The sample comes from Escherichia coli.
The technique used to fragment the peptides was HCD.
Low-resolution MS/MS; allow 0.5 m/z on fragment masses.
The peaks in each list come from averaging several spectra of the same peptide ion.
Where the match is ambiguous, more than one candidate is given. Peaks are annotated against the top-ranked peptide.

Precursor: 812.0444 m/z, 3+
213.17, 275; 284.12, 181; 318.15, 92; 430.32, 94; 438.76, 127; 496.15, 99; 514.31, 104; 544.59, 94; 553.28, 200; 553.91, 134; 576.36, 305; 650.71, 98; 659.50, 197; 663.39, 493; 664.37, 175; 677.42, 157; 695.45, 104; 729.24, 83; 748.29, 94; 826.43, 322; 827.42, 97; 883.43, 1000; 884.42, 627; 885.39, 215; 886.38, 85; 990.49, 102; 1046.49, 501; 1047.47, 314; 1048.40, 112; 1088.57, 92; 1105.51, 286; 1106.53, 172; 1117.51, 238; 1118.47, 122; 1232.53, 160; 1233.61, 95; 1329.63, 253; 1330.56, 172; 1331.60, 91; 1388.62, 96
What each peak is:
- y5, 576.36
- y6, 663.39
- y7, 826.43
- y8, 883.43
- y9, 1046.49
- y10, 1117.51
- y11, 1232.53
- y12, 1329.63
- b4, 514.31
- b5, 677.42
- b7^2+, 438.76
- b8, 990.49
- b9, 1105.51
- b9^2+, 553.28
- b11^2+, 659.50
- b12, 1388.62
- y2-NH3, 318.15
- b9-NH3, 1088.57
- b6 or b20-H2O^3+, 748.29
- y6 M+1, 664.37
- y7 M+1, 827.42
- y8 M+1, 884.42
- y9 M+1, 1047.47
- b9 M+1, 1106.53
- y10 M+1, 1118.47
- y11 M+1, 1233.61
- y12 M+1, 1330.56
Peptide call: KL[+6.0201]EHYAQNDPDAYGYSGALC[+57.0215]R (prob. 99%)
Modifications: a heavy SILAC label on L2 and carbamidomethylation on C20
Explained intensity: 80%
Bond coverage: 12 of 20
From protein: Serine/threonine kinase YeaG (yeaG, P0ACY3)
Residues: 233-253
Organism: Escherichia coli
Residues whose order the peaks leave open: K1-H4, A6-Q7, G17-R21